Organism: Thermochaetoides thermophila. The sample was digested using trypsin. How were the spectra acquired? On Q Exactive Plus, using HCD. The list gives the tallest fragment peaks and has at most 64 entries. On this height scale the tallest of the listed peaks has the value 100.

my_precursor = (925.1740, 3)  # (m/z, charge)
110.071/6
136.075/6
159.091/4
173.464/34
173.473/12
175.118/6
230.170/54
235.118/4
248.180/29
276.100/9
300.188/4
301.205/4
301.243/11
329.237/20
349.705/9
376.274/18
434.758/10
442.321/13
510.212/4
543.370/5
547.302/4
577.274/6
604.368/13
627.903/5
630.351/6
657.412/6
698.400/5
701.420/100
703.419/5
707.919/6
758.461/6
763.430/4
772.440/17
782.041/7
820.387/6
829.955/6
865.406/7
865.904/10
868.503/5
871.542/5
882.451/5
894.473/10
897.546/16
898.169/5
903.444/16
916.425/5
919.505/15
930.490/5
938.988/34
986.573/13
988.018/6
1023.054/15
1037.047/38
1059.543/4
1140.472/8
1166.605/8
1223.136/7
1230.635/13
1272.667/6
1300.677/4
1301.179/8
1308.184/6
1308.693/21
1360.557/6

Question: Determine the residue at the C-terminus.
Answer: K = lysine.

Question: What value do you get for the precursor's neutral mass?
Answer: That works out to 2772.500 Da: (m/z − 1.00728) × 3.

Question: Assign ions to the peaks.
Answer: 376.27 is y1; 604.37 is y3; 701.42 is y4; 897.55 is y6; 627.90 is y7++; 707.92 is y8++; 772.44 is y9++; 829.96 is y10++; 894.47 is y11++; 1166.61 is y16++; 1223.14 is y17++; 329.24 is b1; 442.32 is b2; 543.37 is b3; 657.41 is b4; 758.46 is b5; 871.54 is b6; 986.57 is b7; 1230.64 is b9; 938.99 is b12++; 1037.05 is b14++; 763.43 is y9-H2O++; 301.24 is a1; 919.51 is parent-NH3+++; 230.17 is tag ion

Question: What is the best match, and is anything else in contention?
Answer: [+229.1629]-VITNTLDEN[+0.9840]EC[+57.0215]K[+229.1629]PVPPMK[+229.1629] (99%)

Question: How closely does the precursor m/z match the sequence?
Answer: The theoretical m/z is 925.1743, which gives an error of -0.3 ppm.